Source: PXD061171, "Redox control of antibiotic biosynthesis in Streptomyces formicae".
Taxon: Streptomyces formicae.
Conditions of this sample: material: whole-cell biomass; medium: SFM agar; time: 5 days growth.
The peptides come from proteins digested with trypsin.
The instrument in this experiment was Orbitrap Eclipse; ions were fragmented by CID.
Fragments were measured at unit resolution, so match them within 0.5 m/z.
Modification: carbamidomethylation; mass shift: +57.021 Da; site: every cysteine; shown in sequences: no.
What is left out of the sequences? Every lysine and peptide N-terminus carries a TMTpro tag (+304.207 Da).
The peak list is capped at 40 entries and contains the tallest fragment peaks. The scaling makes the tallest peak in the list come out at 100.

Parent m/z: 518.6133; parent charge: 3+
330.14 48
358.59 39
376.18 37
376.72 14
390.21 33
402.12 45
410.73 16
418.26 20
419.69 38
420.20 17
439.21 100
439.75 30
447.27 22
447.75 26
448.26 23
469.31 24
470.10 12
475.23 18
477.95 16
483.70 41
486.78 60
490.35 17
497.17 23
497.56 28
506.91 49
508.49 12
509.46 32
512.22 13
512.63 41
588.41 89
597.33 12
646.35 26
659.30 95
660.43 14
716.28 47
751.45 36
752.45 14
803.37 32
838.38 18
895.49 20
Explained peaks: b6-18^2 = 439.21; y6 = 659.30; b3 = 588.41; y6^2 = 330.14; y7 = 716.28; y8^2 = 402.12; y9^2 = 483.70; precursor-18^3 = 512.63; y7^2 = 358.59; b4 = 751.45; a1 = 390.21; y8 = 803.37; b6^2 = 448.26; b1 = 418.26; b6 = 895.49; b5 = 838.38; y6 isotope = 660.43; b4 isotope = 752.45
Candidates:
1. LVAYSGPENGSR (fairly high, 90%)
Modifications: only the fixed ones
Monoisotopic mass: 1552.8170 Da
Share of listed intensity explained: 58%
Residues whose order the peaks leave open: V2-A3, P7-R12